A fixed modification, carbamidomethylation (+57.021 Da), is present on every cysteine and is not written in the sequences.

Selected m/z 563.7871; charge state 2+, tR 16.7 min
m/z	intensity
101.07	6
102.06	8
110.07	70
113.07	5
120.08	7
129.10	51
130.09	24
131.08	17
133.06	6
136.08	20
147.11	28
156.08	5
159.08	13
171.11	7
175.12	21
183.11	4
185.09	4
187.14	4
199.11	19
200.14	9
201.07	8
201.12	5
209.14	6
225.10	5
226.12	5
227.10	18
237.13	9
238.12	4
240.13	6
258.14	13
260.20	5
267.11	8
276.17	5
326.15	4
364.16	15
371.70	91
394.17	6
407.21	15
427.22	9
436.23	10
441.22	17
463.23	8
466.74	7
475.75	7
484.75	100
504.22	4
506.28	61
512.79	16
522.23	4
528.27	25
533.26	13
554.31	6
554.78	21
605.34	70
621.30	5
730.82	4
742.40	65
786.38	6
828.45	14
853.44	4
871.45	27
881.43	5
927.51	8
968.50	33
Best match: ASPEHVVMTR
Match confidence: 0.99
Elemental formula: C47H79N15O15S
Theoretical neutral mass: 1125.5601 Da
Mass error: -0.4 ppm
Cleavages seen: 9 of 9
Protein match: Inter-alpha-trypsin inhibitor heavy chain H4 (ITIH4, Q3T052)
Species: Bos taurus
Neutral mass: 1125.560 Da
Cleavage: one end was not made by the enzyme
Order not fixed by the main ion series: none
Ion assignments: 102.06 (imm(E)) | 110.07 (imm(H)) | 131.08 (a2) | 159.08 (b2) | 175.12 (y1) | 185.09 (internal SP) | 199.11 (internal PE-28) | 209.14 (internal HV-28) | 227.10 (internal PE) | 237.13 (internal HV) | 238.12 (b3-18) | 267.11 (internal EH) | 276.17 (y2) | 364.16 (internal PEH) | 371.70 (y6^2) | 407.21 (y3) | 427.22 (y7-18^2) | 436.23 (y7^2) | 463.23 (internal PEHV) | 475.75 (y8-18^2) | 484.75 (y8^2) | 504.22 (b5-18) | 506.28 (y4) | 522.23 (b5) | 528.27 (y9^2) | 554.78 (parent-18^2) | 605.34 (y5) | 621.30 (b6) | 742.40 (y6) | 853.44 (y7-18) | 871.45 (y7) | 968.50 (y8)

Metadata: Organisms in this study: Homo sapiens and Mycobacterium tuberculosis H37Rv. Sample conditions: material: exhaled breath condensate; extract: total protein, trypsin digest. The protease here was trypsin. Instrument = Q Exactive HF-X.